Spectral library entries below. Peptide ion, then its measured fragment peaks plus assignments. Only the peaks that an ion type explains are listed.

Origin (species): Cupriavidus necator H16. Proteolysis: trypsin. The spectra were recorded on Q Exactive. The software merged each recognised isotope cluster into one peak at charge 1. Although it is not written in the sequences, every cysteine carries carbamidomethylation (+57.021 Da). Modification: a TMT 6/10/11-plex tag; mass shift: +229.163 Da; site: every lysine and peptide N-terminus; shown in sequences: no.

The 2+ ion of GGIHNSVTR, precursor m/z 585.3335
110.0723 15 immonium H
112.0880 10 immonium R-NH3
158.0933 8 y1-NH3
175.1201 25 y1
230.1716 29 cleaved tag
259.1422 3 y2-NH3
297.6835 8 b4++
344.2148 3 b2
389.2174 5 b6-H2O++
429.3045 5 a3
457.2997 8 b3
708.4021 9 b5
713.3751 3 y6
795.4341 8 b6
1169.6674 100 precursor
Probability: 0.98

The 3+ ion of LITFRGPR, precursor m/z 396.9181
112.0879 8 immonium R-NH3
120.0816 29 immonium F
158.0928 2 y1-NH3
175.1198 14 y1
230.1714 19 cleaved tag
255.1464 3 y2-NH3
272.1732 4 y2
311.1843 2 y3-H2O
312.1678 6 y3-NH3
315.2610 8 a1
329.1947 19 y3
343.2558 33 b1
428.3450 2 a2
456.3401 21 b2
468.2699 9 y4-NH3
539.3770 5 b3-H2O
557.3876 10 b3
615.3380 14 y5-NH3
632.3655 4 y5
716.3854 14 y6-NH3
733.4152 4 y6
829.4687 7 y7-NH3
846.4977 11 y7
860.5601 5 b5
889.5849 2 a6
917.5807 5 b6
1188.7471 100 precursor
Probability: 0.99